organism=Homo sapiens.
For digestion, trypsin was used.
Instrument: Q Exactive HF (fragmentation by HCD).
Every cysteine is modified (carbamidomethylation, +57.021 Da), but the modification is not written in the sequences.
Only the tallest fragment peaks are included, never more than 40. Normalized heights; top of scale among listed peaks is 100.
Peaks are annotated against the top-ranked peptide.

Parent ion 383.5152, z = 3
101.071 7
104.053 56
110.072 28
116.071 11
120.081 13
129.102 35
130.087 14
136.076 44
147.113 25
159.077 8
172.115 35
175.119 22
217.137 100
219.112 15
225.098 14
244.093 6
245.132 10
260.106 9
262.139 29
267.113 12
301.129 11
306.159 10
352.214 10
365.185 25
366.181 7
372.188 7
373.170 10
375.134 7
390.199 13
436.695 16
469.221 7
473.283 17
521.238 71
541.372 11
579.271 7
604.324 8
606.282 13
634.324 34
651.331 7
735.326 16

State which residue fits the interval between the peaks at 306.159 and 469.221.
Gap 163.062: tyrosine (Y), residue mass 163.063.

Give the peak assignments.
[(175.119, "y1+"), (306.159, "y2+"), (469.221, "y3+"), (606.282, "y4+"), (735.326, "y5+"), (436.695, "y6++"), (104.053, "imm. M"), (110.072, "imm. H"), (136.076, "imm. Y")]

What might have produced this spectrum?
LYHEHYMR
How sure: near certain
Close rivals: n/a

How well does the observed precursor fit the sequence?
Calculated m/z: 383.5150; error: +0.4 ppm.

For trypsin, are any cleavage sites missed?
Missed cleavages: none.